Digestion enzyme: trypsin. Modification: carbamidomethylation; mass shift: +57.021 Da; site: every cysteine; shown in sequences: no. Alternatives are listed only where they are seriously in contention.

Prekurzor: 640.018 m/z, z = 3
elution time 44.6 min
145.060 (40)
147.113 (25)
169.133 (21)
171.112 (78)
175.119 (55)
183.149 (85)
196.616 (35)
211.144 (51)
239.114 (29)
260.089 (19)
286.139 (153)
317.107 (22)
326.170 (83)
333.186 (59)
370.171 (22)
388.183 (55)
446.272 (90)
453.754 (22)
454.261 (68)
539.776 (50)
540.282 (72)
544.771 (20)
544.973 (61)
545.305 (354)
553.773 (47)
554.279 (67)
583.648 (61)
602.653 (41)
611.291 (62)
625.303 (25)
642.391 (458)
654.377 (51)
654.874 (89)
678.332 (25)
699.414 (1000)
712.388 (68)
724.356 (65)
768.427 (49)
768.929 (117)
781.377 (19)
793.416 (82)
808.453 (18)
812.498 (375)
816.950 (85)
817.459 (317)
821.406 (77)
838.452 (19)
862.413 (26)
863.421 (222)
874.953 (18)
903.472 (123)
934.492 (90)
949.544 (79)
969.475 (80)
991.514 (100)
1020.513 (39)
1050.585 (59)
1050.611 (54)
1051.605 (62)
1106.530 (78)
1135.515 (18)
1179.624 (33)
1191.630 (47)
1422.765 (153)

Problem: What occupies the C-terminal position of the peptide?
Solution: Arginine, i.e. R.

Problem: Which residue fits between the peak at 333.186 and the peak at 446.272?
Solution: Subtraction gives 113.086, which matches the residue mass of leucine or isoleucine (L/I) (113.084).

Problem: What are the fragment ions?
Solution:
171.11: b2
175.12: y1
183.15: int PL-CO
211.14: int PL
239.11: int TH
286.14: b3
326.17: int DPL
333.19: y3
446.27: y4
454.26: int PLDK
544.77: b10-H2O 2+
544.97: y15 3+
553.77: b10 2+
642.39: y6
654.38: y12 2+
699.41: y7
768.43: y14 2+
808.45: y15-NH3 2+
812.50: y8
816.95: y15 2+
949.54: y9
969.48: b9
1050.61: y10
1106.53: b10
1422.77: y13

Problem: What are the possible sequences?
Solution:
1. LGDPLDKETHLGPVISAR (99%)